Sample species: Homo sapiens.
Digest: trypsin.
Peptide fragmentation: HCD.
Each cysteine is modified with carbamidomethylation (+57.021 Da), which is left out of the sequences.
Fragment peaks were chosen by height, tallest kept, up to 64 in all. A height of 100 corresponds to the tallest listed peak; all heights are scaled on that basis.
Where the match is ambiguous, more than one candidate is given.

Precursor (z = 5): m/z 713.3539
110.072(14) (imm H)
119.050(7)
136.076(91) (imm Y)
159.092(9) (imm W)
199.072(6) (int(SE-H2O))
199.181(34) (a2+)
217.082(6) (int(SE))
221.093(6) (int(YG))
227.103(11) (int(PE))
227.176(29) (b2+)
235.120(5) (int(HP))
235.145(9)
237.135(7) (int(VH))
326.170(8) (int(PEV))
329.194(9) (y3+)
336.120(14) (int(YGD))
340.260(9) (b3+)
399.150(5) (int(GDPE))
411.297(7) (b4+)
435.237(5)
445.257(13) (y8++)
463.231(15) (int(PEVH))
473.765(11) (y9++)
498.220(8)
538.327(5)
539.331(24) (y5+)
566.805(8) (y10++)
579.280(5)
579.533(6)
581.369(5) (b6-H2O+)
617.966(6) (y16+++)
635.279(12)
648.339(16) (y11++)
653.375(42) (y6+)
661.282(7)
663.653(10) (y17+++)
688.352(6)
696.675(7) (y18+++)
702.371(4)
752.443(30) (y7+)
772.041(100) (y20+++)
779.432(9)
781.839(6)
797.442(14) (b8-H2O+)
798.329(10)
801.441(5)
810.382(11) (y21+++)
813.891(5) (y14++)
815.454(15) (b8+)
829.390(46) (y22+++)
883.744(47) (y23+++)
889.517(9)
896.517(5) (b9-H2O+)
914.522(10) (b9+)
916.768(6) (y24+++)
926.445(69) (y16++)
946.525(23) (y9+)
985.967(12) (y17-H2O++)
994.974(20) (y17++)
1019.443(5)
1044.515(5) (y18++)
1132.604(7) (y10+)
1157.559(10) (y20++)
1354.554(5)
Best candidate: LLLASTSEVYGDPEVHPQSEDYWGHVNPIGPR
Certainty: 0.99
Alternatives: nothing close
Chemical formula: C160H236N42O51; Theoretical neutral mass: 3561.7165 Da; Explained intensity: 87%; Backbone bonds with an ion: 20 of 31; Source protein: UDP-glucuronic acid decarboxylase 1 (UXS1, Q8NBZ7); Position in protein: 197-228; Organism: Homo sapiens; Order not fixed by the main ion series: S5-E8, P13-E14, P17-Q18, S19-D21, P28-I29, G30-R32